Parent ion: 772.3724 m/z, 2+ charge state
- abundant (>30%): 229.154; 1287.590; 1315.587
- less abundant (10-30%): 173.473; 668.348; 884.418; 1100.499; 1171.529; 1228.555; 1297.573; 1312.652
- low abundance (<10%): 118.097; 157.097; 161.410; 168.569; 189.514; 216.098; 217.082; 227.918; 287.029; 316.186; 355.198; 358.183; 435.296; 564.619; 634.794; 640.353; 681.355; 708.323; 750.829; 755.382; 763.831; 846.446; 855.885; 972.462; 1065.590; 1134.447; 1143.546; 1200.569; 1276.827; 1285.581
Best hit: GGRSPGGVSESEAGSPL
Confidence: confident
Mods: none
Molecular formula: C62H102N20O26
Calculated monoisotopic mass: 1542.7274 Da
Mass error: +1.8 ppm
Share of listed intensity explained: 83%
Protein: Interleukin-21 receptor (IL21R, Q9HBE5)
Protein's organism: Homo sapiens
Precursor neutral mass: 1542.730 Da
Order not fixed by the main ion series: G1-S4, P5-V8, S11-E12, P16-L17
Ion assignments: y2 = 229.154, y3 = 316.186, b4 = 358.183, b8 = 668.348, b9 = 755.382, b10 = 884.418, b12 = 1100.499, b13 = 1171.529, b14 = 1228.555, b15 = 1315.587, y4-H2O = 355.198, b15-H2O = 1297.573, a8 = 640.353, a13 = 1143.546, a15 = 1287.590, int. GV = 157.097, int. AGS = 216.098, int. SE = 217.082

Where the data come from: Sample source (organism): Homo sapiens. Sample conditions: material: B lymphoblastoid cells (EBV-transformed), HLA-DQ8 immunopurified peptides; extract: anti-HLA-DQ immunoaffinity, acid elution. Prep note: protease digestion skipped. Instrument: Orbitrap Fusion.